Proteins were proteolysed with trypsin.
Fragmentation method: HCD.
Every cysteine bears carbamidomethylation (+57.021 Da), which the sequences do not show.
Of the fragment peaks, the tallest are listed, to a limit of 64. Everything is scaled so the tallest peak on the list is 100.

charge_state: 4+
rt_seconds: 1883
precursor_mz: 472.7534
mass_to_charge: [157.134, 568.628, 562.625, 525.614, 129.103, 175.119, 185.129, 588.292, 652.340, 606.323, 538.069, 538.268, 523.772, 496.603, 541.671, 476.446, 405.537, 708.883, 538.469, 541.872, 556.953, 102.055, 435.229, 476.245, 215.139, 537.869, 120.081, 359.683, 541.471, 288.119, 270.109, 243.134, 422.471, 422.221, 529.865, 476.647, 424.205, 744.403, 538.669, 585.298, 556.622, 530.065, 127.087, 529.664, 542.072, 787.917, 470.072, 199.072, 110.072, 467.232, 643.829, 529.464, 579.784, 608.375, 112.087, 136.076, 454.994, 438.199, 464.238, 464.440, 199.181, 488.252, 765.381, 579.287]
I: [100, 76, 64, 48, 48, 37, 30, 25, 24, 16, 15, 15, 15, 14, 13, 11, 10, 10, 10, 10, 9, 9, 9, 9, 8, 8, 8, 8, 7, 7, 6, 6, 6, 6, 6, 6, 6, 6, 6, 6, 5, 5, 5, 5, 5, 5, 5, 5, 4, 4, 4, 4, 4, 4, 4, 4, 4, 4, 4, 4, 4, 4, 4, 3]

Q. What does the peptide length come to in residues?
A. 17 residues in total.

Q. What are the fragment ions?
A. 175.119: y1, 359.683: y6 2+, 424.205: y7 2+, 488.252: y8 2+, 523.772: y9 2+, 588.292: y10 2+, 652.340: y11 2+, 435.229: y11 3+, 708.883: y12 2+, 744.403: y13 2+, 496.603: y13 3+, 787.917: y14 2+, 525.614: y14 3+, 568.628: y15 3+, 606.323: y16 3+, 454.994: y16 4+, 185.129: b2, 579.287: y10-H2O 2+, 579.784: y10-NH3 2+, 643.829: y11-NH3 2+, 157.134: a2, 215.139: LE-CO internal, 243.134: LE internal, 270.109: ESA-H2O internal, 288.119: ESA internal, 102.055: E immonium, 112.087: R-NH3 immonium

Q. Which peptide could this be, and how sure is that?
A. ALESALKEAKENASRDR - high